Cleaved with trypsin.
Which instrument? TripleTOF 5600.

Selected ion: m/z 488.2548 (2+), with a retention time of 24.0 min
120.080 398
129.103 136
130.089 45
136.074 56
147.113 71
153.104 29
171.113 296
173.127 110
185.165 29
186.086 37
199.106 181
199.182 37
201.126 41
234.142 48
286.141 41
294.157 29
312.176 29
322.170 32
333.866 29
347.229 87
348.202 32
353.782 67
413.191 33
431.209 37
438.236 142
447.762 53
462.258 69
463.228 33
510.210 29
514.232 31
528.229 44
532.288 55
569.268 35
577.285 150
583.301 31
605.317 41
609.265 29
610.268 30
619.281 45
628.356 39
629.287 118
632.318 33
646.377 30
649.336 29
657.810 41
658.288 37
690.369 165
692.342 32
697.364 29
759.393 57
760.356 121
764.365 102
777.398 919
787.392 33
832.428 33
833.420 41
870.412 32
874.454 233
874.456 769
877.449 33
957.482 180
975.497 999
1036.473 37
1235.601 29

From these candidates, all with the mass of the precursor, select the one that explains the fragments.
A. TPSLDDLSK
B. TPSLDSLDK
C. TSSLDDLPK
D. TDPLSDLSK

Answer: A, TPSLDDLSK.

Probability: 99%
Interpreted peaks: 129.103 (y1-H2O), 130.089 (y1-NH3), 147.113 (y1), 171.113 (a2), 199.106 (b2), 234.142 (y2), 286.141 (b3), 347.229 (y3), 462.258 (y4), 528.229 (internal PSLDD), 577.285 (y5), 629.287 (b6), 690.369 (y6), 759.393 (y7-H2O), 777.398 (y7), 874.454 (y8), 975.497 (precursor)